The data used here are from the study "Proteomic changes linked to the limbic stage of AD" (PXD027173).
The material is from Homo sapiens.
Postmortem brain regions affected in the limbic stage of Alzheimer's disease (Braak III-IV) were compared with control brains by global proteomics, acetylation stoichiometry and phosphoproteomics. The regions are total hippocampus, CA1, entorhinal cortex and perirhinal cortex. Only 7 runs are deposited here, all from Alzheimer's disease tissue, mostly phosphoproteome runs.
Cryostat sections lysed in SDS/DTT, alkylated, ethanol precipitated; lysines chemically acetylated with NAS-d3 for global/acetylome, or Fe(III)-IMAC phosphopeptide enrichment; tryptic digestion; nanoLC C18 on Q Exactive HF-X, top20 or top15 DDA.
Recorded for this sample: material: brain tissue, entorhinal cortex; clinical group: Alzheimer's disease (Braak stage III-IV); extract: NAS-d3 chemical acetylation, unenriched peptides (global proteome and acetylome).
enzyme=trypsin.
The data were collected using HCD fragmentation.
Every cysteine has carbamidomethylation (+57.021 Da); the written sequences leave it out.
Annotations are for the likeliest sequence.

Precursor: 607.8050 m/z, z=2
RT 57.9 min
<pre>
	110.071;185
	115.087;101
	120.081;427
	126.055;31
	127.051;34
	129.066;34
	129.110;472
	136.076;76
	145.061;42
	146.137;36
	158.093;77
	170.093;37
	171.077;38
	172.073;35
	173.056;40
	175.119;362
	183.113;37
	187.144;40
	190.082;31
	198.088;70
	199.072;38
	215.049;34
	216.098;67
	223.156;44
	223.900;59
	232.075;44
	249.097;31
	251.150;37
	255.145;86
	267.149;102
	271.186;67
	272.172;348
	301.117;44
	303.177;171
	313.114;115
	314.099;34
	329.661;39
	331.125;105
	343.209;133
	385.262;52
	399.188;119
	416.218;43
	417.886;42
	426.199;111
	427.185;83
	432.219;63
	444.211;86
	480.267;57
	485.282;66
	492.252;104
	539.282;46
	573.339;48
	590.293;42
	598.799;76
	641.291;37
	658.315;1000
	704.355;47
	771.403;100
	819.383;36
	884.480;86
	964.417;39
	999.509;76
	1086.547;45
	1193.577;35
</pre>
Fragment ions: y1-NH3 (158.093) | y1 (175.119) | b2-H2O (198.088) | b2-NH3 (199.072) | b2 (216.098) | y2 (303.177) | b3-H2O (313.114) | b3-NH3 (314.099) | y5 2+ (329.661) | b3 (331.125) | b4-H2O (426.199) | b4-NH3 (427.185) | y3 (432.219) | b4 (444.211) | b5-H2O (539.282) | precursor-H2O 2+ (598.799) | y5-NH3 (641.291) | y5 (658.315) | y6 (771.403) | y7 (884.480) | y8 (999.509) | y9 (1086.547)
Assignment: QSDLIPEEQR
Estimated probability: 99%
Next best: none
Modified residues: none; Molecular formula: C50H83N15O20; Calculated mass: 1213.5939 Da; Error: +1.3 ppm; Bonds covered: 8 of 9; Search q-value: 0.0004; Cleavage: one end was not made by the enzyme